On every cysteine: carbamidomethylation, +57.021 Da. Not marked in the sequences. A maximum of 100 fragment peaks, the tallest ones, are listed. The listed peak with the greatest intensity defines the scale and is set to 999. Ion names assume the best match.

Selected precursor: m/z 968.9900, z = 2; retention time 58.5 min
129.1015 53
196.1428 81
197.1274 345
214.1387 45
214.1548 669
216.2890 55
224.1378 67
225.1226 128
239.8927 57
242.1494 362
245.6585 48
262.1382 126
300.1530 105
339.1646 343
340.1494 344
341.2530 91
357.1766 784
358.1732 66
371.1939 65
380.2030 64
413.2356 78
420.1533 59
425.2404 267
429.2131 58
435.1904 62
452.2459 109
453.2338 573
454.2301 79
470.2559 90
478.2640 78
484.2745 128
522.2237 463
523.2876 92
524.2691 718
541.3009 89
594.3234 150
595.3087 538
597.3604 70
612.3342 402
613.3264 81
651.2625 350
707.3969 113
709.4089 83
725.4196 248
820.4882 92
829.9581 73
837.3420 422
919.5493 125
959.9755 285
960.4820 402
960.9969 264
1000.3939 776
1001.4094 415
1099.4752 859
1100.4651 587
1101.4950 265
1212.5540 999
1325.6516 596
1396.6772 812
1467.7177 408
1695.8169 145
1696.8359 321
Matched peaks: 1212.5540 -> y9, 1099.4752 -> y8, 1396.6772 -> y11, 357.1766 -> b3, 1000.3939 -> y7, 524.2691 -> b5-NH3, 214.1548 -> a2, 1325.6516 -> y10, 453.2338 -> b4-NH3, 595.3087 -> b6-NH3, 522.2237 -> y4, 837.3420 -> y6, 1467.7177 -> y12, 960.4820 -> precursor-NH3 2+, 612.3342 -> b6, 242.1494 -> b2, 651.2625 -> y5, 340.1494 -> b3-NH3, 339.1646 -> b3-H2O, 959.9755 -> precursor-H2O 2+, 725.4196 -> b7, 594.3234 -> b6-H2O, 1695.8169 -> y14, 225.1226 -> b2-NH3, 262.1382 -> y2, 919.5493 -> b9-H2O, 707.3969 -> b7-H2O, 452.2459 -> b4-H2O, 300.1530 -> int(DLA), 523.2876 -> b5-H2O, 820.4882 -> b8-H2O, 470.2559 -> b4, 541.3009 -> b5, 413.2356 -> int(LDLA), 224.1378 -> b2-H2O, 371.1939 -> int(DLAA), 129.1015 -> y1-H2O
Sequence: QLDLAALIVYWEMEDK
ID confidence: near certain, 99%
Monoisotopic mass: 1935.9652 Da
Backbone bonds with an ion: 12 of 15
Source protein: Programmed cell death 1 ligand 1 (CD274, Q9NZQ7)
Residues: 47-62
Species: Homo sapiens
Measured neutral mass: 1935.965 Da

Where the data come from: The origin of the sample is Homo sapiens. For digestion, trypsin was used. MS/MS fragmentation: HCD.